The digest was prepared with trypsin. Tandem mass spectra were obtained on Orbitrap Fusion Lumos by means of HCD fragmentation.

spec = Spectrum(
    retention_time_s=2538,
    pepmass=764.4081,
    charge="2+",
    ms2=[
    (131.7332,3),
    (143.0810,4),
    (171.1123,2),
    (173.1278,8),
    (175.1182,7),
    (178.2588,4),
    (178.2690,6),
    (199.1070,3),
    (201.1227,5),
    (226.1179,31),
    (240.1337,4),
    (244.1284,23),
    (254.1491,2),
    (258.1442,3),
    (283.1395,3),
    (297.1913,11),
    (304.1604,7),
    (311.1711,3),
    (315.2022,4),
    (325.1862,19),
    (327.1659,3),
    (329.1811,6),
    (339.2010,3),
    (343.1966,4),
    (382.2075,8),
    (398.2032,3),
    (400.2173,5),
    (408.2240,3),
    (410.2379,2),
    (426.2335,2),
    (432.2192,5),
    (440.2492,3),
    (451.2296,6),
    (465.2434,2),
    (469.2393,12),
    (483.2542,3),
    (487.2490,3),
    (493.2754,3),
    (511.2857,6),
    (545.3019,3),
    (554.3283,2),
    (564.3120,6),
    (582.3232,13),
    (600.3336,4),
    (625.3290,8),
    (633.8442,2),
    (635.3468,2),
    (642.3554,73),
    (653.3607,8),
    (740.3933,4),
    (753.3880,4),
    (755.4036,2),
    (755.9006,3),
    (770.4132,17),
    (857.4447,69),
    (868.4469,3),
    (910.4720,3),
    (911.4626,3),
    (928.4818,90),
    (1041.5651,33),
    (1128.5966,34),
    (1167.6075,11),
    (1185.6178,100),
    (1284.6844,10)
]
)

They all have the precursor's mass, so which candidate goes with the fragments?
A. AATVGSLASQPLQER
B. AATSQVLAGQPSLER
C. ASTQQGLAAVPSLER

Select A (AATVGSLASQPLQER).

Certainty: 0.99
Fragment ions: 143.0810 b2, 173.1278 internal TV-CO, 175.1182 y1, 201.1227 internal TV, 226.1179 b3-H2O, 240.1337 internal TVG-H2O, 244.1284 b3, 258.1442 internal TVG, 304.1604 y2, 315.2022 a4, 325.1862 b4-H2O, 329.1811 internal ATVG, 339.2010 internal QPL, 343.1966 b4, 382.2075 b5-H2O, 400.2173 b5, 426.2335 internal SQPL, 432.2192 y3, 469.2393 b6-H2O, 487.2490 b6, 545.3019 y4, 582.3232 b7-H2O, 600.3336 b7, 625.3290 y5-NH3, 633.8442 y12-H2O++, 642.3554 y5, 653.3607 b8-H2O, 740.3933 b9-H2O, 753.3880 y6-NH3, 755.4036 p-H2O++, 755.9006 p-NH3++, 770.4132 y6, 857.4447 y7, 868.4469 b10-H2O, 910.4720 y8-H2O, 911.4626 y8-NH3, 928.4818 y8, 1041.5651 y9, 1128.5966 y10, 1167.6075 y11-H2O, 1185.6178 y11, 1284.6844 y12